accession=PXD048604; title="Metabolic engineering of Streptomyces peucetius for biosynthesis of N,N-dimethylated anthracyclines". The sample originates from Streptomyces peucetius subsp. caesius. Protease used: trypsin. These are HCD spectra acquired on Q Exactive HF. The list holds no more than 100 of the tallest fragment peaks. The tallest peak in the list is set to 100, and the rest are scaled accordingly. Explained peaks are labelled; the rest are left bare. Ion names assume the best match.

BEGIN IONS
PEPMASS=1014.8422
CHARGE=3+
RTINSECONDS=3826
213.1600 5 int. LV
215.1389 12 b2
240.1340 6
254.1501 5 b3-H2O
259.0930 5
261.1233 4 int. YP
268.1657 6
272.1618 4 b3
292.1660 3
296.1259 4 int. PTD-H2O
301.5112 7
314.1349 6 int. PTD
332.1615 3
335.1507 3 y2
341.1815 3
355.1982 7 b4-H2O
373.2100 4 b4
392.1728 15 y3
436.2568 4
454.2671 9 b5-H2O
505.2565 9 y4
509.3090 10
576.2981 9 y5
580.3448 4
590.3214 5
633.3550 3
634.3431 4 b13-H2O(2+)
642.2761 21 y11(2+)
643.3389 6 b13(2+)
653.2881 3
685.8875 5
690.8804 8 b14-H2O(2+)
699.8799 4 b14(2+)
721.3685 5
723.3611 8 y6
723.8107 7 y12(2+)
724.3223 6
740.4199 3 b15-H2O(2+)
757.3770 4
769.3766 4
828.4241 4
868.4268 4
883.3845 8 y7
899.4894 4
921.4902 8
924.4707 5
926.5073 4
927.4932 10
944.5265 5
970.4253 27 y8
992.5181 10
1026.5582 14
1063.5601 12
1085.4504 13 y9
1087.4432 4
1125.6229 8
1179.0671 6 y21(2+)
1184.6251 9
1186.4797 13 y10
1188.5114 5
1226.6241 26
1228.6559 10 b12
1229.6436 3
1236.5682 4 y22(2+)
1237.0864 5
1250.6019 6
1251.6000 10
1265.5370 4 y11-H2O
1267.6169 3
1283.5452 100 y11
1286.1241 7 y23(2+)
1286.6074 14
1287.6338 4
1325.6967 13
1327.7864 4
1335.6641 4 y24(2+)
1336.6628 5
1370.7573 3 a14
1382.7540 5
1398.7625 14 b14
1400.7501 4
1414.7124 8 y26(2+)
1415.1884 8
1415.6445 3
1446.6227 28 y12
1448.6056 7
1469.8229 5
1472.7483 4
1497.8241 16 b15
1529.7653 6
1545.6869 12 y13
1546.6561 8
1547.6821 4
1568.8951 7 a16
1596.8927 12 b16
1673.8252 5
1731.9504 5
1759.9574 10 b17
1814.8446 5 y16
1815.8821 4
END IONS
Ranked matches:
1. TIGTVVDSIRADGLVVYPTDSC(+57.02)FALGC(+57.02)R [near certain]
Elemental formula: C131H212N36O43S2
Theoretical neutral mass: 3041.4950 Da
Share of listed intensity explained: 57%
Bonds covered: 21 of 27
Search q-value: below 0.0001
Measured neutral mass: 3041.505 Da
Order taken from the database: T1-I2, S8-D12, C27-R28